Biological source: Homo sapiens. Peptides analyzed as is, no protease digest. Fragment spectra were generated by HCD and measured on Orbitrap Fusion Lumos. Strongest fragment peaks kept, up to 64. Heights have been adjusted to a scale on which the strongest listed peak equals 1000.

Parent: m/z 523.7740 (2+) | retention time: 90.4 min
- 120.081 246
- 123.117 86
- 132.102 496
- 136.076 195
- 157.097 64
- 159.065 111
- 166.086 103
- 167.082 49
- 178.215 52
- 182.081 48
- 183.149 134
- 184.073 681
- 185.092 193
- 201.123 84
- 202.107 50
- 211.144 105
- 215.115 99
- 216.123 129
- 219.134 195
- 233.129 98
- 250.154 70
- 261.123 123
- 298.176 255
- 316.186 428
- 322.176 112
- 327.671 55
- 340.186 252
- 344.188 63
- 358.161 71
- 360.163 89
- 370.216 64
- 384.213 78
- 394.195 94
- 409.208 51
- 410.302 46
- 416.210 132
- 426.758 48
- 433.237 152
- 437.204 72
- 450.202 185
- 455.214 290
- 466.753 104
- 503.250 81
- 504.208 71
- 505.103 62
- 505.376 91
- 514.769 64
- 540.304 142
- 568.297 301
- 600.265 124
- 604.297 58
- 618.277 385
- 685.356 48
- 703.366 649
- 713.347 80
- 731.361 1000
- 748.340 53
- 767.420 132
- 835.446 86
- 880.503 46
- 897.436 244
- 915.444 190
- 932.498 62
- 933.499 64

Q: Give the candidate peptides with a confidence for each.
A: YPLEDLPSL (0.98)

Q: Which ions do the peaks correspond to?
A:
mz,ion
132.10,y1
136.08,immonium Y
157.10,int(PS-CO)
167.08,int(PS-H2O)
183.15,int(PL-CO)
185.09,int(PS)
201.12,y2-H2O
211.14,int(PL)
219.13,y2
233.13,a2
261.12,b2
298.18,y3-H2O
316.19,y3
322.18,int(PLE-H2O)
340.19,int(PLE)
358.16,int(LED)
455.21,int(PLED)
503.25,b4
514.77,prec-H2O++
568.30,int(PLEDL)
600.27,b5-H2O
618.28,b5
703.37,a6
713.35,b6-H2O
731.36,b6
897.44,b8-H2O
915.44,b8